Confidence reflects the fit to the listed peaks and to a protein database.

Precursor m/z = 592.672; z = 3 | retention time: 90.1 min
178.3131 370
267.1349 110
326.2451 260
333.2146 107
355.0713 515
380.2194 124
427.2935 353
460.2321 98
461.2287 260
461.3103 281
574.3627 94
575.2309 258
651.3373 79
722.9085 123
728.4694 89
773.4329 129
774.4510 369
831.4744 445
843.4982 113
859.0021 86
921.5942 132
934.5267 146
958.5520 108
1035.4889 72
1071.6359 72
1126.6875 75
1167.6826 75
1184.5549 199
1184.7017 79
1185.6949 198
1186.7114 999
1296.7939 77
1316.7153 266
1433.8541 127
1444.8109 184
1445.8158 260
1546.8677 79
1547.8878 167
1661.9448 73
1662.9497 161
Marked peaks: {"651.3373": "z6", "934.5267": "z9", "1316.7153": "z13", "1444.8109": "z14", "722.9085": "z14 2+", "773.4329": "z15 2+", "333.2146": "c3", "461.3103": "c4", "728.4694": "c7", "843.4982": "c8", "1126.6875": "c11", "1296.7939": "c13", "1433.8541": "c14", "1547.8878": "c15", "774.4510": "c15 2+", "1661.9448": "c16", "831.4744": "c16 2+", "1445.8158": "z14+H", "1546.8677": "z15+H"}
Matches:
1. TLTKAPVDLLGVAHNNL - 99%
Modifications: none; Formula: C79H134N22O24; Theoretical neutral mass: 1774.9941 Da; Intensity explained: 41%; Backbone bonds with an ion: 10 of 16; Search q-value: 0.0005; From protein: Complement C4-A (C4A, P0C0L4); Position in protein: 1201-1217; Species: Homo sapiens; Order taken from the database: T1-L2, A5-V7, L9-G11, V12-A13

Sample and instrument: In terms of species, the sample is from Homo sapiens. Sample conditions: method: Orbitrap Fusion Lumos, chymotrypsin digest, EThcD. The peptides result from digestion with chymotrypsin. Peptide fragmentation: EThcD.